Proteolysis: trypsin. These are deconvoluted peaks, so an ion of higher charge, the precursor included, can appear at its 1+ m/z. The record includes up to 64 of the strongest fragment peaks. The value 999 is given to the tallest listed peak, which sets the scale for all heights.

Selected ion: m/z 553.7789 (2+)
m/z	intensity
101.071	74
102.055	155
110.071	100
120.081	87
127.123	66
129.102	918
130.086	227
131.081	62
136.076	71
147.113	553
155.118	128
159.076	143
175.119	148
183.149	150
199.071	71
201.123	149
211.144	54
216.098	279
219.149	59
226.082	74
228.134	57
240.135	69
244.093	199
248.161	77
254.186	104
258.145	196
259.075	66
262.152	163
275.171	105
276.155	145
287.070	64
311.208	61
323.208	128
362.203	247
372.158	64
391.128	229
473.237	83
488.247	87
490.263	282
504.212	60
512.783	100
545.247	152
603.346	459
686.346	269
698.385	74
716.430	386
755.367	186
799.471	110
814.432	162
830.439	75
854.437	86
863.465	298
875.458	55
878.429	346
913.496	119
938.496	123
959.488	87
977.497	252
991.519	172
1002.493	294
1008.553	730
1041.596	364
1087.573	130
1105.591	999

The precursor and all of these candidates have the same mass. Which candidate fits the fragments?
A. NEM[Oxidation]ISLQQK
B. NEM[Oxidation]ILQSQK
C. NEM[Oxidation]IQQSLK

B
Count of matched b and y ions: 8 for A, 10 for B and 7 for C.

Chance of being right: 0.99
Peak annotations: 129.102 = y1-H2O; 147.113 = y1; 603.346 = y5; 716.430 = y6; 863.465 = y7; 490.263 = y4; 216.098 = a2; 362.203 = y3; 391.128 = b3; 130.086 = y1-NH3; 244.093 = b2; 258.145 = y2-NH3; 102.055 = imm E; 799.471 = y7-CH4SO; 275.171 = y2; 488.247 = y8-NH3²⁺; 473.237 = y4-NH3; 226.082 = b2-H2O; 101.071 = imm Q; 504.212 = b4